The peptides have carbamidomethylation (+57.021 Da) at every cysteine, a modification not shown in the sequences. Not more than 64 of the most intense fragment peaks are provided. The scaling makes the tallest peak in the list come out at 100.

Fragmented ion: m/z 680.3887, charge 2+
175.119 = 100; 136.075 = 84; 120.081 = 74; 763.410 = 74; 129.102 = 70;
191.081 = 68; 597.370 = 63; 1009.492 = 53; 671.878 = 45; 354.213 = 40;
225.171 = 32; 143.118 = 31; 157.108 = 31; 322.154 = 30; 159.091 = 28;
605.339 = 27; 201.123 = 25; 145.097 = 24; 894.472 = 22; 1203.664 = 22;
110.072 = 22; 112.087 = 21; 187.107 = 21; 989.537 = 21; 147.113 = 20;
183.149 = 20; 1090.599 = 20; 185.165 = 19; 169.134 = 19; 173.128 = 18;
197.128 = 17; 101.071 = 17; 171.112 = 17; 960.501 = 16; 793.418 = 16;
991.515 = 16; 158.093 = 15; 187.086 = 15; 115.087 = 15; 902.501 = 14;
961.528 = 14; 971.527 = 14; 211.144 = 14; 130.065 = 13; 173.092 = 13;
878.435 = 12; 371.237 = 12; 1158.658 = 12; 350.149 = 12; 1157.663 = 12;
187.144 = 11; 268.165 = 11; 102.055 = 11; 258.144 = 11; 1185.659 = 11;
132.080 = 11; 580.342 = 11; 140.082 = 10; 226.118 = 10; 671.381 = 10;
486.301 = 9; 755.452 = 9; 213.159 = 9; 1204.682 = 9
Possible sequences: {"RIVLDASFSPVR": 0.99}
Calculated mass: 1358.7670 Da
Matched intensity: 43%
Bond coverage: 9 of 11
Protein: DNA-directed RNA polymerase subunit alpha (rpoA, P0A4E6)
Residues: 167-178
Organism: Bordetella bronchiseptica
Stretches of unproven order: A6-S7, P10-V11
Fragment assignments:
- y1, 175.12
- Imm-F, 120.08
- y7, 763.41
- b5, 597.37
- precursor-NH3++, 671.88
- y3-NH3, 354.21
- y1-H2O, 157.11
- y5, 605.34
- y11, 1203.66
- Imm-R-NH3, 112.09
- b9, 989.54
- y10, 1090.60
- y9, 991.52
- y1-NH3, 158.09
- b8, 902.50
- b9-H2O, 971.53
- y8, 878.44
- y3, 371.24
- a11 13C, 1158.66
- a11, 1157.66
- b11, 1185.66
- b5-NH3, 580.34
- precursor-H2O++, 671.38

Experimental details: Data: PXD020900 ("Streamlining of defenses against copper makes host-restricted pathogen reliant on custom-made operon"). Sampled organism(s): Bordetella bronchiseptica. Sample details: material: cells; medium: Stainer-Scholte medium. Digestion was done with trypsin. What were the spectra measured on? Q Exactive.